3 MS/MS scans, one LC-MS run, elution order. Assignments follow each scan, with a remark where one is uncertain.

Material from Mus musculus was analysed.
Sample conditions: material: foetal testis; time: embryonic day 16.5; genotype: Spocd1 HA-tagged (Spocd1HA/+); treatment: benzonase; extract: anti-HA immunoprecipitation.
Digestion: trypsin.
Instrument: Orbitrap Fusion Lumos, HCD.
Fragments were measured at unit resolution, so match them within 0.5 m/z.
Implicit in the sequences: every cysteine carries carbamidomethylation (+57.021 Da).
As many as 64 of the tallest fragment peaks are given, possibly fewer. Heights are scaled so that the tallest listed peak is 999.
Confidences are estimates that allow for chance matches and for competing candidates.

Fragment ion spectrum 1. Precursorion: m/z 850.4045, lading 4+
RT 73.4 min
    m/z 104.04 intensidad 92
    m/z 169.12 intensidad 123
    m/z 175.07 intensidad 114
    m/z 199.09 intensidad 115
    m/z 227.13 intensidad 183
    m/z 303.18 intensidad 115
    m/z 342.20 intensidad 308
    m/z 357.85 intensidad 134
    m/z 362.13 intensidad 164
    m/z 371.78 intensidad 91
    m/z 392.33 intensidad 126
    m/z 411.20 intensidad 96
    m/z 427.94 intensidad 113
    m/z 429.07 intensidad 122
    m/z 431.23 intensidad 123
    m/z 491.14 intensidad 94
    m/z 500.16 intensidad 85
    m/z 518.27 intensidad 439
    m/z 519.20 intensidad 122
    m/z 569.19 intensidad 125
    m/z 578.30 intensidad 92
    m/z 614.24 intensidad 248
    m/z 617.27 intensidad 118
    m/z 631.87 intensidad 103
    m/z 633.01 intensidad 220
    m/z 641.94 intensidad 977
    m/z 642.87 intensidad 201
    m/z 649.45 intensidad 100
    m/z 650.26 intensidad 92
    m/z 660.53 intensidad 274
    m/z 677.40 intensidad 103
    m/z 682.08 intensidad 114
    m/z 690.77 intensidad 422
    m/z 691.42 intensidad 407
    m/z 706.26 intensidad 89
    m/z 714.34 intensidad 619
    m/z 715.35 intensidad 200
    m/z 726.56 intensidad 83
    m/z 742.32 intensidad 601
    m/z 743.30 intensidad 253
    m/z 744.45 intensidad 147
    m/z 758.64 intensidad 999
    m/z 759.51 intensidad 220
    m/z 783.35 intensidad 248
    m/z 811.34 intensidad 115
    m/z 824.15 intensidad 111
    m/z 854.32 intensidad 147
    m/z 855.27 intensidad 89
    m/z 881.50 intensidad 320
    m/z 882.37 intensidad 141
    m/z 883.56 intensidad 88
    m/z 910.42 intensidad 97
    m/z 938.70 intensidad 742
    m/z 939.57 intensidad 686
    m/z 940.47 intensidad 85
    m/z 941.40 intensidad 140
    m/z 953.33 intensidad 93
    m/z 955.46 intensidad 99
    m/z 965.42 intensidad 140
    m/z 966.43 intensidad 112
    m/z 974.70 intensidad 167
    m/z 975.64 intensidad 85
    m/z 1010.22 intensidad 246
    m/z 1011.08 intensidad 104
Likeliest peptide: LRQSEQPVKPVGPVMDDAAPEDSAS(+79.97)PVSQQR
Confidence: confident
Next best: none close
Precursor error: -2.5 ppm; Bonds covered: 14 of 30; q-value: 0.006; Order not shown by the fragments: L1-E5, P7-V11, P13-V14, D16-A18, P20-S25
Ion assignments: {"immonium M": 104.04, "y1": 175.07, "y2": 303.18, "y6²⁺": 357.85, "b6²⁺": 371.78, "y3": 431.23, "y4": 518.27, "y4+i": 519.20, "b5": 614.24, "y5": 617.27, "b11²⁺": 631.87, "y12-H3PO4²⁺": 641.94, "b12²⁺": 660.53, "y12²⁺": 690.77, "y6": 714.34, "y6+i": 715.35, "b6": 742.32, "b6+i": 743.30, "b14²⁺": 758.64, "y7-H3PO4": 783.35, "b15²⁺": 824.15, "y24³⁺ or y8-H3PO4": 854.32, "y7 or b16²⁺": 881.50, "b8 or b17²⁺": 938.70, "y9-H3PO4": 941.40, "b18²⁺": 974.70, "b19²⁺": 1010.22}

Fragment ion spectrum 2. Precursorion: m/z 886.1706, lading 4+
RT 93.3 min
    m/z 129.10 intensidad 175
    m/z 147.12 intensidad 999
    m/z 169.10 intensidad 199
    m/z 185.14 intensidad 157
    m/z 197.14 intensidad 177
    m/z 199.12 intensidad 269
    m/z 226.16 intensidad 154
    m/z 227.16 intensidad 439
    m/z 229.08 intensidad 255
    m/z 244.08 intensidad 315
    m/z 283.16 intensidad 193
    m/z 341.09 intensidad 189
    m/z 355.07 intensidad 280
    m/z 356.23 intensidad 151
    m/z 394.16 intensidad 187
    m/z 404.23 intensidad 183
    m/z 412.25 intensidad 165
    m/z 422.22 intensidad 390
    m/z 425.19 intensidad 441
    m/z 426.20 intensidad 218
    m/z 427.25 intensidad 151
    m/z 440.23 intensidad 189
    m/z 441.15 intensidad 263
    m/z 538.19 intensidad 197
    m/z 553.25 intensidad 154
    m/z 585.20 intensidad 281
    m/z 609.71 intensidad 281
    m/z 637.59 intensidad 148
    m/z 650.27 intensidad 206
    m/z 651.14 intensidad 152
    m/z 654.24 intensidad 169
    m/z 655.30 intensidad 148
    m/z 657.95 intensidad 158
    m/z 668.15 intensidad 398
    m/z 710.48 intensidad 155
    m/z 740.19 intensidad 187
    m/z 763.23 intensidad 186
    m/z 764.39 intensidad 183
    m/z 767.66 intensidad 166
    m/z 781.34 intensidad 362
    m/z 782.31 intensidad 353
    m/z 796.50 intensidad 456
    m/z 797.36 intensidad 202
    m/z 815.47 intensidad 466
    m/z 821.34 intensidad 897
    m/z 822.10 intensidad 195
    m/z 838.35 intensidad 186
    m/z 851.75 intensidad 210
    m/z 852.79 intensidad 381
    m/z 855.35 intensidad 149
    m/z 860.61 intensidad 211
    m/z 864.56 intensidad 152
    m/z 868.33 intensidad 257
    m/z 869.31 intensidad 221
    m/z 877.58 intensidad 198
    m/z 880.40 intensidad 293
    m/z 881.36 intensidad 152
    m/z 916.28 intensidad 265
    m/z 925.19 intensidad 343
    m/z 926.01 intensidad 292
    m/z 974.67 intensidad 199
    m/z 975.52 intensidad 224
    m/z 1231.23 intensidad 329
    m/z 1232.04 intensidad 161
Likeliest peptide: ENPVLDIVSN(+0.98)PEQSAVEQGDSNSSFNEHLKEK
Confidence: unlikely
Next best: ENPVLDIVSNPEQSAVEQ(+0.98)GDSNSSFNEHLKEK - unlikely; ENPVLDIVSNPEQSAVEQGDSNSSFNEHLKEK as its M+1 isotope - unlikely; ENPVLDIVSNPEQ(+0.98)SAVEQGDSNSSFNEHLKEK - unlikely
Ion assignments, assuming the first: {"y1": 147.12, "b2": 244.08, "b3": 341.09, "y3": 404.23, "b4-H2O": 422.22, "b4": 440.23, "b5": 553.25, "y10²⁺": 609.71, "b6-H2O or y17³⁺": 650.27, "y5": 654.24, "b6": 668.15, "y12²⁺": 710.48, "b7": 781.34, "y14²⁺": 796.50, "b16-H2O²⁺": 838.35, "b8": 880.40, "b8+i": 881.36, "y16²⁺": 925.19, "y17²⁺": 974.67}

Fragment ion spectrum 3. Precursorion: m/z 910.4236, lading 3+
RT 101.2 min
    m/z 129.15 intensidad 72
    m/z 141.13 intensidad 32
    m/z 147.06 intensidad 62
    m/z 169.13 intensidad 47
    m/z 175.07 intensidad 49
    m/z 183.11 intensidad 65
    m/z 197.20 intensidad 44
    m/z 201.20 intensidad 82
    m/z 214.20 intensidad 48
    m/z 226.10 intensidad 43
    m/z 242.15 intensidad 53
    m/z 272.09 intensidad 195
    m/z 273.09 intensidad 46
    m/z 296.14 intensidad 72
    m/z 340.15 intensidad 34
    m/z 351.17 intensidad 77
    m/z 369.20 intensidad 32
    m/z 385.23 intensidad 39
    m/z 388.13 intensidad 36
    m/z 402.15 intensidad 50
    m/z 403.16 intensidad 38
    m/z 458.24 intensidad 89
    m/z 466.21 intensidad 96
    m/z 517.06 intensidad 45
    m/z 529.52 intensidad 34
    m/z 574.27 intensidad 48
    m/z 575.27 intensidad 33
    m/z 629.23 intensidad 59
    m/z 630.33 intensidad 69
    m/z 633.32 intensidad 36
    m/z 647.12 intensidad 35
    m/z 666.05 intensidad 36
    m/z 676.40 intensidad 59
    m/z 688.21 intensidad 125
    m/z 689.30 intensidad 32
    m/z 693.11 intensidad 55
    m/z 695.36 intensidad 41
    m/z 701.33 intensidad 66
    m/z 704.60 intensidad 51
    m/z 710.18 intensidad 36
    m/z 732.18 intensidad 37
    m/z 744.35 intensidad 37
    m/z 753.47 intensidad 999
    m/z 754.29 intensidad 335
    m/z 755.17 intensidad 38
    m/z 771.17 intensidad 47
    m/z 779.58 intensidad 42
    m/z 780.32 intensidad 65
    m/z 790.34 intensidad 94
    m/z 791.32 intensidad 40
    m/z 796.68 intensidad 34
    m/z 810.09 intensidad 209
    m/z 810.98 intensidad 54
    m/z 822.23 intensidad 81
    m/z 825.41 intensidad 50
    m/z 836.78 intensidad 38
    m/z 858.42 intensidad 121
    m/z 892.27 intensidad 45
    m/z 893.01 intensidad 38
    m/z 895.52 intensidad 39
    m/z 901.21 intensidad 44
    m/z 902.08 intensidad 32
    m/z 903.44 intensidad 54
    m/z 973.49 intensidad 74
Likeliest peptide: QLYQCLETISGNEELQEQVDGM(+15.99)K as its M+1 isotope
Confidence: likely
Next best: none close
Ion assignments: {"y1": 147.06, "b2": 242.15, "y3": 351.17, "b3-NH3": 388.13, "y4": 466.21, "y14²⁺": 790.34, "y7": 822.23}